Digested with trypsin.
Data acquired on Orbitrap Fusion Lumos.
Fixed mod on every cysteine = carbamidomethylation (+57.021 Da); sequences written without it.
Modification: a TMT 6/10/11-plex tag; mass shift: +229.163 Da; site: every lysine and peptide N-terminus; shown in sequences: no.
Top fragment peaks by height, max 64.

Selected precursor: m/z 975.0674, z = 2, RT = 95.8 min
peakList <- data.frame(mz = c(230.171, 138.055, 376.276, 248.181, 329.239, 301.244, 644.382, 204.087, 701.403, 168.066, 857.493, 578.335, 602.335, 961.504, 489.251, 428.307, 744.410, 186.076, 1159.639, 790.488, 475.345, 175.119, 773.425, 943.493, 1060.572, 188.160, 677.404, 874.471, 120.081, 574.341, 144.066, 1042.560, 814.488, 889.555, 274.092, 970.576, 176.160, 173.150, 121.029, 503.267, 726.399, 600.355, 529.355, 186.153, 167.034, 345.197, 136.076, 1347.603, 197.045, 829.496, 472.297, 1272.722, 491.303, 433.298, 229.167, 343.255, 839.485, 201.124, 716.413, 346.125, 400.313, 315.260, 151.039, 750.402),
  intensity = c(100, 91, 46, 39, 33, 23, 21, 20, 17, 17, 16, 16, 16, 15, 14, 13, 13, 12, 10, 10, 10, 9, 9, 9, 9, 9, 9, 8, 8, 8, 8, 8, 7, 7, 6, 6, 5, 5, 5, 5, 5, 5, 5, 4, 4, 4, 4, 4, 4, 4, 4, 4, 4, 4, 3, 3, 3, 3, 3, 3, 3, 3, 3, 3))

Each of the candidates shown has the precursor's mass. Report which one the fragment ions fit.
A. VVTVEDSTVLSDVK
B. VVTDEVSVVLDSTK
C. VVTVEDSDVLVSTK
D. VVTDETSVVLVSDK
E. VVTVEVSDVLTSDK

Best fit: D
Matching b and y ions: 11 for A, 6 for B, 4 for C, 16 for D and 6 for E.

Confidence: 99%
Fragment ions: cleaved tag 230.171, y1 376.276, b1 329.239, a1 301.244, b4 644.382, y3 578.335, b7 961.504, b2 428.307, b9 1159.639, y5 790.488, b5 773.425, b7-18 943.493, b8 1060.572, y4 677.404, b6 874.471, b8-18 1042.560, y6 889.555, b3 529.355, b10 1272.722, y2 491.303, internal-TDE 346.125, a2 400.313